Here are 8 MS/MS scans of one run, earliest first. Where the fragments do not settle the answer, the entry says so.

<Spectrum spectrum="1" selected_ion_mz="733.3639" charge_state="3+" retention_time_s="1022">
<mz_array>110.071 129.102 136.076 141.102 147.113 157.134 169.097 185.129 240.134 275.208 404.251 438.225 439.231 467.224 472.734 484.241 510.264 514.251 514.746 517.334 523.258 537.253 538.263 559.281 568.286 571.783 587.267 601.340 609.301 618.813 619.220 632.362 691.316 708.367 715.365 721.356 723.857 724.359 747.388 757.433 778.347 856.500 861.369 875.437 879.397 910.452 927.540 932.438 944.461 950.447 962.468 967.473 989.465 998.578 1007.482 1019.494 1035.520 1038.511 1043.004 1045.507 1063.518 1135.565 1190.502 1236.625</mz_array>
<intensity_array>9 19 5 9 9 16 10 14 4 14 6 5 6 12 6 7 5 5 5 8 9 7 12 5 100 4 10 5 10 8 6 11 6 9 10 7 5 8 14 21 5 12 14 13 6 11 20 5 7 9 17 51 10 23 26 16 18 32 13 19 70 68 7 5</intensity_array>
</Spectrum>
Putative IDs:
1. LANYRQESTPAGYDDIEKK, 0.99
Modified residues: none
Mass error: +2.2 ppm
Bond coverage: 14 of 18
Ions assigned: 129.102 -> y1-H2O+, 136.076 -> immonium Y, 141.102 -> int(PA-CO), 147.113 -> y1+, 157.134 -> a2+, 169.097 -> int(PA), 185.129 -> b2+, 275.208 -> y2+, 404.251 -> y3+, 438.225 -> b7++, 472.734 -> b8-H2O++, 484.241 -> y8++, 517.334 -> y4+, 523.258 -> b9-H2O++, 559.281 -> y10-H2O++, 568.286 -> y10++, 571.783 -> b10-H2O++, 618.813 -> y11++, 632.362 -> y5+, 747.388 -> y6+, 875.437 -> b7+, 910.452 -> y7+, 944.461 -> b8-H2O+, 962.468 -> b8+, 967.473 -> y8+, 1007.482 -> y17++, 1035.520 -> a9+, 1038.511 -> y9+, 1043.004 -> y18++, 1045.507 -> b9-H2O+, 1063.518 -> b9+, 1135.565 -> y10+

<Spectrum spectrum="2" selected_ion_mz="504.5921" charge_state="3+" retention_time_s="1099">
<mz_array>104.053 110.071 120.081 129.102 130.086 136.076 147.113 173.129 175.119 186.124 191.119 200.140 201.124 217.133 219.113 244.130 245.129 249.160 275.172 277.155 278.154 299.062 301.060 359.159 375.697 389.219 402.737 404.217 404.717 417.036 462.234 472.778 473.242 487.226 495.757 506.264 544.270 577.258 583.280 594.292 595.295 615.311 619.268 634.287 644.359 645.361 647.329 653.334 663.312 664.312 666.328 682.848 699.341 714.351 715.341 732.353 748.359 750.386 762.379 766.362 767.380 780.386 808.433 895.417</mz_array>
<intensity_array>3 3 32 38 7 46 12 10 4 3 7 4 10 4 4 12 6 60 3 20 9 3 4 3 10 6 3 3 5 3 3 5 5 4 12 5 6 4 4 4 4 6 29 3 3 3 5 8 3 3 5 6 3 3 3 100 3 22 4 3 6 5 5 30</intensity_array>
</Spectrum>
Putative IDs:
1. KAFDAAGVHPDDLR, 0.60
Ions assigned: 110.071 -> immonium H, 120.081 -> immonium F, 175.119 -> y1+, 200.140 -> b2+, 462.234 -> b4+, 583.280 -> y11++, 615.311 -> y5+
Probably mixed in: LYLDDNGAK [z=2] - 147.113 -> y1+, 275.172 -> y3+, 277.155 -> b2+, 619.268 -> y6+, 732.353 -> y7+, 895.417 -> y8+

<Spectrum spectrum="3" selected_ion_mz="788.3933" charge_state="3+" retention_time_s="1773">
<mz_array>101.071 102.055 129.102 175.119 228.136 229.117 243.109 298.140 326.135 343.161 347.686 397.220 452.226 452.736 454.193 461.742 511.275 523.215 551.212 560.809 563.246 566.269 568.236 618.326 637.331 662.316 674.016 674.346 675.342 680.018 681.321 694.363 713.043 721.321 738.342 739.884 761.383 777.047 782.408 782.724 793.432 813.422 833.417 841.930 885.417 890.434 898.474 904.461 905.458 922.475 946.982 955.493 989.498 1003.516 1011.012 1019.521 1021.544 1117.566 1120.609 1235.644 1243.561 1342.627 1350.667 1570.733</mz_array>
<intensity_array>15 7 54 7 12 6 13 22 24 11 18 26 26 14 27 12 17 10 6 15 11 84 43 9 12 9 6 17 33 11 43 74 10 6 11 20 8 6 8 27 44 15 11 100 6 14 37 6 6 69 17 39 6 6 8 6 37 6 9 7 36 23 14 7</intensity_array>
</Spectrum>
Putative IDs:
1. (-17.03)-QDVQNLGFKDDVVEVKNGYGR, 0.99
Modified residues: cyclisation to pyroglutamate on the N-terminus
Mass error: +1.2 ppm
Bond coverage: 17 of 20
Ions assigned: 101.071 -> immonium Q, 102.055 -> immonium E, 175.119 -> y1+, 228.136 -> int(VQ), 229.117 -> int(VE), 243.109 -> int(QN), 298.140 -> a3+, 326.135 -> b3+, 343.161 -> int(DVQ), 347.686 -> y6++, 397.220 -> y7++, 452.226 -> y4+, 452.736 -> y8-H2O++, 454.193 -> b4+, 461.742 -> y8++, 511.275 -> y9++, 551.212 -> b5-NH3+, 560.809 -> y10++, 566.269 -> y5+, 568.236 -> b5+, 618.326 -> y11++, 680.018 -> y18+++, 681.321 -> b6+, 694.363 -> y6+, 713.043 -> y19+++, 721.321 -> b7-NH3+, 738.342 -> b7+, 739.884 -> y13++, 782.724 -> p-NH3+++, 793.432 -> y7+, 813.422 -> y14++, 833.417 -> y15-NH3++, 841.930 -> y15++, 885.417 -> b8+, 898.474 -> y16++, 904.461 -> y8-H2O+, 905.458 -> y8-H2O+ 13C, 922.475 -> y8+, 946.982 -> y17-NH3++, 955.493 -> y17++, 1011.012 -> y18-NH3++, 1019.521 -> y18++, 1021.544 -> y9+, 1117.566 -> y20-H2O++, 1120.609 -> y10+, 1235.644 -> y11+, 1243.561 -> b11+, 1342.627 -> b12+, 1350.667 -> y12+, 1570.733 -> b14+

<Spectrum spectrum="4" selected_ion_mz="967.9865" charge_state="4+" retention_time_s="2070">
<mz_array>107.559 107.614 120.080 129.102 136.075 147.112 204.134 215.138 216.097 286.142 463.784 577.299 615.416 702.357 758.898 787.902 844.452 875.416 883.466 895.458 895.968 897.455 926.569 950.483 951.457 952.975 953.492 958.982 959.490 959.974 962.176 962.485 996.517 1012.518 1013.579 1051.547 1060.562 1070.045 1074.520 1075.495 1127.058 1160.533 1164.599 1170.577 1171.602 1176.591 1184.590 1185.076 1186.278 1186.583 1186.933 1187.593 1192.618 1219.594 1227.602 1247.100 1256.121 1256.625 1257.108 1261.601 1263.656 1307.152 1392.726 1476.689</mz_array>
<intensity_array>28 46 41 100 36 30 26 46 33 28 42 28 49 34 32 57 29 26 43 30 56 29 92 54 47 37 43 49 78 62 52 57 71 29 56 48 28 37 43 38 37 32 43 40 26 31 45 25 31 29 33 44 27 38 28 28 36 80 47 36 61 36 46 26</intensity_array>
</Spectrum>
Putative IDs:
1. ELGLKDINEGTSTGSNNFSNGDIIESYSPVDGKLIGK, 0.90
Modified residues: none
Mass error: +4.0 ppm
Bond coverage: 15 of 36
Ions assigned: 120.080 -> immonium F, 129.102 -> y1-H2O+, 136.075 -> immonium Y, 147.112 -> y1+, 204.134 -> y2+, 215.138 -> a2+, 463.784 -> y9++, 577.299 -> b11-NH3++, 615.416 -> y6+, 883.466 -> b8+, 895.968 -> y17++, 926.569 -> y9+, 996.517 -> y19++, 1012.518 -> b9+, 1013.579 -> y10+, 1051.547 -> b10-H2O+, 1070.045 -> y20++, 1127.058 -> y21++, 1170.577 -> b11+, 1227.602 -> y23++, 1247.100 -> y24-H2O++, 1256.121 -> y24++, 1256.625 -> y24++ 13C, 1392.726 -> y13+

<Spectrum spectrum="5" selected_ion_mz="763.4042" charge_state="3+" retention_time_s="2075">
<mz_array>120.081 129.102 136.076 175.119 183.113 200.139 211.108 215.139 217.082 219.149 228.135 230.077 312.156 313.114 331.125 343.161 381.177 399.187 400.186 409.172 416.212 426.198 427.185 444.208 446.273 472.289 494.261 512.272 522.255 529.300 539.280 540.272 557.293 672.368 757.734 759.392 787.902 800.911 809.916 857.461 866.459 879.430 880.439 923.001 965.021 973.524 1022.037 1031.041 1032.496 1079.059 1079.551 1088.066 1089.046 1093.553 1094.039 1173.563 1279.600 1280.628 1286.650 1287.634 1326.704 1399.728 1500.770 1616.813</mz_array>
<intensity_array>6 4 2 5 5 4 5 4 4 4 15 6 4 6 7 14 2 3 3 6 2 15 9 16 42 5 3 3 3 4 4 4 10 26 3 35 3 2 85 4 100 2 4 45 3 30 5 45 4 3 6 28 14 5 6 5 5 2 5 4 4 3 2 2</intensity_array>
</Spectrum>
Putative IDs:
1. INDTLLTC[+71.0371]PTSDRILDGITR, 0.90
Ions assigned: 175.119 -> y1+, 200.139 -> a2+, 211.108 -> b2-NH3+, 215.139 -> int(TL), 217.082 -> int(DT), 228.135 -> b2+, 230.077 -> int(ND), 313.114 -> int(NDT-H2O), 331.125 -> int(NDT), 343.161 -> b3+, 416.212 -> a4+, 426.198 -> b4-H2O+, 427.185 -> b4-NH3+, 444.208 -> b4+, 446.273 -> y4+, 472.289 -> y8++, 529.300 -> a5+, 539.280 -> b5-H2O+, 540.272 -> b5-NH3+, 557.293 -> b5+, 672.368 -> y12++, 757.734 -> p-NH3+++, 759.392 -> y13++, 800.911 -> y14-H2O++, 809.916 -> y14++, 857.461 -> y15-H2O++, 866.459 -> y15++, 923.001 -> y16++, 973.524 -> y17++, 1022.037 -> y18-H2O++, 1031.041 -> y18++, 1079.059 -> y19-H2O++, 1079.551 -> y19-NH3++, 1088.066 -> y19++, 1326.704 -> y12-NH3+

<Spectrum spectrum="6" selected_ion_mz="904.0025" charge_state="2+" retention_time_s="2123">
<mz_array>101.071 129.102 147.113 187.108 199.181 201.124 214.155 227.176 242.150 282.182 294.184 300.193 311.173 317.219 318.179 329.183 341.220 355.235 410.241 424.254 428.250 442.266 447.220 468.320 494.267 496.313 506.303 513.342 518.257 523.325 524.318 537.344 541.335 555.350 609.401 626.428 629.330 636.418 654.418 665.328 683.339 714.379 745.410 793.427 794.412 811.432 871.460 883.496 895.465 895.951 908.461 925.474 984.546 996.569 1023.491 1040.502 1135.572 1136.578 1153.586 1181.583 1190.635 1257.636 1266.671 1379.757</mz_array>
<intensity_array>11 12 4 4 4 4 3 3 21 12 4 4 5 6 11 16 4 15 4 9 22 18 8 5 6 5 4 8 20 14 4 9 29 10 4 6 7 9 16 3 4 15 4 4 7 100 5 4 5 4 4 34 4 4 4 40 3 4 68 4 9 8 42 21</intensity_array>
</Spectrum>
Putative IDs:
1. VSIQLIIDNPPVAEGNK, 0.99
Modified residues: none
Mass error: +1.0 ppm
Bond coverage: 13 of 16
Ions assigned: 101.071 -> immonium Q, 129.102 -> y1-H2O+, 147.113 -> y1+, 187.108 -> b2+, 199.181 -> int(LI-CO), 201.124 -> int(SI), 214.155 -> int(IQ-CO), 227.176 -> int(LI), 242.150 -> int(IQ), 282.182 -> b3-H2O+, 294.184 -> int(PPV), 300.193 -> b3+, 311.173 -> int(SIQ-H2O), 318.179 -> y3+, 329.183 -> int(SIQ), 355.235 -> int(IQL), 410.241 -> b4-H2O+, 428.250 -> b4+, 442.266 -> int(SIQL), 447.220 -> y4+, 468.320 -> int(IQLI), 513.342 -> a5+, 518.257 -> y5+, 523.325 -> b5-H2O+, 541.335 -> b5+, 626.428 -> a6+, 654.418 -> b6+, 714.379 -> y7+, 745.410 -> y14-H2O++, 793.427 -> y8-H2O+, 794.412 -> y8-NH3+, 811.432 -> y8+, 925.474 -> y9+, 996.569 -> b9+, 1040.502 -> y10+, 1135.572 -> y11-H2O+, 1136.578 -> y11-H2O+ 13C, 1153.586 -> y11+, 1266.671 -> y12+, 1379.757 -> y13+

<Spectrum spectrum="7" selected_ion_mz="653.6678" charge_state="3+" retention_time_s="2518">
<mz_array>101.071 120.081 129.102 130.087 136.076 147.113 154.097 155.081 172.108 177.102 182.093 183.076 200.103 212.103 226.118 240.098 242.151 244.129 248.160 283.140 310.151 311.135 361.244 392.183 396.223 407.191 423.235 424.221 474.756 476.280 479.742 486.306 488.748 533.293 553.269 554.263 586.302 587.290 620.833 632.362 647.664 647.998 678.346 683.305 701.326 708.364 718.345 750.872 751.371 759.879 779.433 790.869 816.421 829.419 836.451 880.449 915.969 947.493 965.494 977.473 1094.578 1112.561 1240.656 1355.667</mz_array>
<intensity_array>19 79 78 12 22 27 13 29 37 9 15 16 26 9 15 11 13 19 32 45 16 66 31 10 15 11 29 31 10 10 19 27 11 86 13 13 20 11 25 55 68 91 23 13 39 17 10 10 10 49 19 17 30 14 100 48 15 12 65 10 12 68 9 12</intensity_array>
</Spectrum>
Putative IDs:
1. QAGALYDKFEGFVGDLTK, 0.99
Modified residues: none
Mass error: +1.5 ppm
Bond coverage: 15 of 17
Ions assigned: 101.071 -> a1+, 120.081 -> immonium F, 129.102 -> y1-H2O+, 130.087 -> y1-NH3+, 136.076 -> immonium Y, 147.113 -> y1+, 172.108 -> a2+, 182.093 -> b2-H2O+, 183.076 -> b2-NH3+, 200.103 -> b2+, 240.098 -> b3-NH3+, 242.151 -> int(GAL), 244.129 -> int(DK), 248.160 -> y2+, 310.151 -> b4-H2O+, 311.135 -> b4-NH3+, 361.244 -> y3+, 392.183 -> int(LYD), 407.191 -> int(YDK), 423.235 -> b5-H2O+, 424.221 -> b8++, 488.748 -> b9-H2O++, 533.293 -> y5+, 553.269 -> b10-H2O++, 554.263 -> int(YDKF), 586.302 -> b6-H2O+, 620.833 -> y11++, 632.362 -> y6+, 647.664 -> p-H2O+++, 647.998 -> p-NH3+++, 678.346 -> y12++, 701.326 -> b7-H2O+, 750.872 -> y13-H2O++, 751.371 -> y13-NH3++, 759.879 -> y13++, 779.433 -> y7+, 790.869 -> b15-H2O++, 816.421 -> y14++, 829.419 -> b8-H2O+, 836.451 -> y8+, 880.449 -> y16++, 915.969 -> y17++, 965.494 -> y9+, 977.473 -> b9-NH3+, 1112.561 -> y10+, 1240.656 -> y11+

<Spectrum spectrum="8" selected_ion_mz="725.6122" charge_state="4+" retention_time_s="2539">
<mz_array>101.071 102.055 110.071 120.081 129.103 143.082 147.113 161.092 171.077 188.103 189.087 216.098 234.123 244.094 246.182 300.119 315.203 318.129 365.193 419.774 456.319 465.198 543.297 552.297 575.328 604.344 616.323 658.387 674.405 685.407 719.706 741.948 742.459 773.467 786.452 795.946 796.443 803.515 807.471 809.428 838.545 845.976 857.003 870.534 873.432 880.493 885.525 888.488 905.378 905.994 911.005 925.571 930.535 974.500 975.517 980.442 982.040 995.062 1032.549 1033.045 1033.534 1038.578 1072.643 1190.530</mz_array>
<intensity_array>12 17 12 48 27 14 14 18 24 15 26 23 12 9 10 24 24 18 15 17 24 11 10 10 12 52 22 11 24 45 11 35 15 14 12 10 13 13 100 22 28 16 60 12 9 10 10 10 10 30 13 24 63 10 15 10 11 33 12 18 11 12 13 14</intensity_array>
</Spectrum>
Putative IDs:
1. NTTEDQFNEMVNIHFKAPFFLTQK, 0.90
Modified residues: none
Mass error: +6.4 ppm
Bond coverage: 7 of 23
Ions assigned: 101.071 -> immonium Q, 102.055 -> immonium E, 110.071 -> immonium H, 120.081 -> immonium F, 129.103 -> y1-H2O+, 147.113 -> y1+, 188.103 -> a2+, 216.098 -> b2+, 300.119 -> b3-NH3+, 795.946 -> y13++, 796.443 -> y13++ 13C, 880.493 -> y7+, 911.005 -> y15++, 975.517 -> y16++, 1032.549 -> y17++, 1033.045 -> y17++ 13C
Probably mixed in: HNIPLVVDNTFSPLSILPAK [z=3] - 315.203 -> y3+, 365.193 -> b3+, 575.328 -> b5+, 773.467 -> b7+, 838.545 -> y8+, 925.571 -> y9+, 1072.643 -> y10+

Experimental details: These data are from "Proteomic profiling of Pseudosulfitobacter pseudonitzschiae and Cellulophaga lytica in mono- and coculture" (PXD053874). Organisms in this study: Cellulophaga lytica and Pseudosulfitobacter pseudonitzschiae. Recorded for this sample: material: cells from agar colonies; medium: RMAR agar (1.2% agar). The peptides come from proteins digested with trypsin. The peptide ions were fragmented by HCD; the mass spectrometer was Orbitrap Exploris 480.